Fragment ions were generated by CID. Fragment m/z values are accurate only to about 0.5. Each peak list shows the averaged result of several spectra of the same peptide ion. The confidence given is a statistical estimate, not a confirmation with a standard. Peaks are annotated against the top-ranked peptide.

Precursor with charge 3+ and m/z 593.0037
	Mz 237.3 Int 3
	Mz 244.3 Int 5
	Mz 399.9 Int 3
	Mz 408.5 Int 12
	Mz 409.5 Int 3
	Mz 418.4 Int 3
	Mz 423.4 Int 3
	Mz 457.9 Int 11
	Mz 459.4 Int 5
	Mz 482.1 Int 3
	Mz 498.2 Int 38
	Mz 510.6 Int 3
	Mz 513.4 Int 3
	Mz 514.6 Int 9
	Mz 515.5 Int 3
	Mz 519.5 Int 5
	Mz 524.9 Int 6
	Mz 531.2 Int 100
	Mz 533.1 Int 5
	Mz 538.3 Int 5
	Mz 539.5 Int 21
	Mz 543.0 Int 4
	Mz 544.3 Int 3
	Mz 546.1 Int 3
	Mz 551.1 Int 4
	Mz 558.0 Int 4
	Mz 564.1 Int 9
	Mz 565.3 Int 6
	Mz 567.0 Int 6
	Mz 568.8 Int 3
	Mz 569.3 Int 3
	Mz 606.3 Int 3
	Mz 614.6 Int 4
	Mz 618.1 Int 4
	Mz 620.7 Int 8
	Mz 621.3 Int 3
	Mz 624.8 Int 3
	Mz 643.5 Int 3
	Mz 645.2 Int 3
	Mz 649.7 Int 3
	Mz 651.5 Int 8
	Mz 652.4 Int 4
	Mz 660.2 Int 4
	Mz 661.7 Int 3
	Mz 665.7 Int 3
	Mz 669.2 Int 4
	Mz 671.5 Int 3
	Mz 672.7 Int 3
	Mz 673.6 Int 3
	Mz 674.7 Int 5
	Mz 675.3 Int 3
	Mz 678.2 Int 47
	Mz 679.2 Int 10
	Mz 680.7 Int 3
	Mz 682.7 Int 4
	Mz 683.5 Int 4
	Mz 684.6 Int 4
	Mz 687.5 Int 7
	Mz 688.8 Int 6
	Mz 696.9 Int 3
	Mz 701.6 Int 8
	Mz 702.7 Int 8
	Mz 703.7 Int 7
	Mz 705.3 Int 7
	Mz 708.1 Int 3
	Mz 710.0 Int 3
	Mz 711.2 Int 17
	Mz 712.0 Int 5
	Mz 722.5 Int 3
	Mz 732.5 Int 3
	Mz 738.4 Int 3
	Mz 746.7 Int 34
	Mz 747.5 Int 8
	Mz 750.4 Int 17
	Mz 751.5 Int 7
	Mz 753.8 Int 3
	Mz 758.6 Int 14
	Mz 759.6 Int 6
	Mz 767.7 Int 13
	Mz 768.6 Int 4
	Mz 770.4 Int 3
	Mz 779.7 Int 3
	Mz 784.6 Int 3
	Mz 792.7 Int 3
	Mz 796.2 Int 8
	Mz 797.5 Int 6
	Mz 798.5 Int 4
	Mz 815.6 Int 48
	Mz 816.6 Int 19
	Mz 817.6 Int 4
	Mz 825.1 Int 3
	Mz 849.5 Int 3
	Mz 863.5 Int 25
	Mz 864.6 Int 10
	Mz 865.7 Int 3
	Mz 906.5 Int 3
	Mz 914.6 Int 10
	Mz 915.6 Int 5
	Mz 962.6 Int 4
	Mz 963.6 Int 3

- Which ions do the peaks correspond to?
  - y2 +PK, 244.3
- y4 +RI, 513.4
- y5 +T, 614.6
- y6 +S, 701.6
- y7 +G, 758.6
- y8 +G, 815.6
- y8^2, 408.5
- y9 +V, 914.6
- y9^2, 457.9
- y10^2 +L, 514.6
- y11^2 +V, 564.1
- y12^2 +I, 620.7
- y13^2 +D, 678.2
- y14^2 +H, 746.7
- y14^3, 498.2
- y15^3 +V, 531.2
- b5, 538.3
- b6 +I, 651.5
- b7 +V, 750.4
- b8 +L, 863.5
- b9 +V, 962.6
- b14^2, 711.2
- b15^2 +I, 767.7
- b6 13C, 652.4
- b7 13C, 751.5
- y7 13C, 759.6
- y8 13C, 816.6
- b8 13C, 864.6
- y9 13C, 915.6
- b9 13C, 963.6

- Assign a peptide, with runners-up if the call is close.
  ADVHDIVLVGGSTRIPK
Probability: 99%
Also possible: -